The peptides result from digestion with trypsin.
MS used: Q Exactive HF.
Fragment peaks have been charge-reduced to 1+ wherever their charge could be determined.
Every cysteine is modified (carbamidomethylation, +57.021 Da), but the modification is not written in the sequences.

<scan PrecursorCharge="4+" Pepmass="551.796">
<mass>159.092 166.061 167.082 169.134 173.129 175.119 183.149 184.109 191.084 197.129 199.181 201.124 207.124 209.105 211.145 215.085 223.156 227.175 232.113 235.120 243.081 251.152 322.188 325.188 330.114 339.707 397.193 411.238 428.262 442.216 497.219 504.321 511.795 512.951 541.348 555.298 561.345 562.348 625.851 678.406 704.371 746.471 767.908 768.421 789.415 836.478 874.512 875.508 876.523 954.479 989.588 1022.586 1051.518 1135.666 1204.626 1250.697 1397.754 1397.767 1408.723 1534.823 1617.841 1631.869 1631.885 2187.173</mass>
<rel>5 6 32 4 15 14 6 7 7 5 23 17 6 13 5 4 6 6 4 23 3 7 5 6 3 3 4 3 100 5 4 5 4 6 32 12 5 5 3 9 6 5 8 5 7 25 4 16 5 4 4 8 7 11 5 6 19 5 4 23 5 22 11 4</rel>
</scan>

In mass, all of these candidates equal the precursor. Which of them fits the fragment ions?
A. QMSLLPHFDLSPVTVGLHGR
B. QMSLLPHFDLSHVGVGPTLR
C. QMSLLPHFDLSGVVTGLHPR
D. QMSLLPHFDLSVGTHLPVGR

D, sequence QMSLLPHFDLSVGTHLPVGR. b and y ions with a match: 11 for A, 11 for B, 11 for C and 16 for D.

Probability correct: 0.99
Peak annotations: internal PV-CO (169.134), internal SL-CO (173.129), y1 (175.119), internal LP-CO (183.149), internal PV (197.129), internal LL-CO (199.181), internal SL (201.124), internal PH-CO (207.124), internal LP (211.145), internal HL-CO (223.156), internal LL (227.175), a2 (232.113), internal PH (235.120), b2-NH3 (243.081), internal HL (251.152), b3-NH3 (330.114), y6²⁺ (339.707), y4-NH3 (411.238), y4 (428.262), b4-H2O (442.216), internal PHFD (497.219), y10²⁺ (511.795), y5 (541.348), b5-H2O (555.298), y12²⁺ (625.851), y6 (678.406), b13-H2O²⁺ (704.371), y14²⁺ (767.908), b7-H2O (789.415), y8 (836.478), b8 (954.479), y10 (1022.586), b9-H2O (1051.518), y11 (1135.666), y12 (1250.697), y13 (1397.754), y14 (1534.823), y15 (1631.869)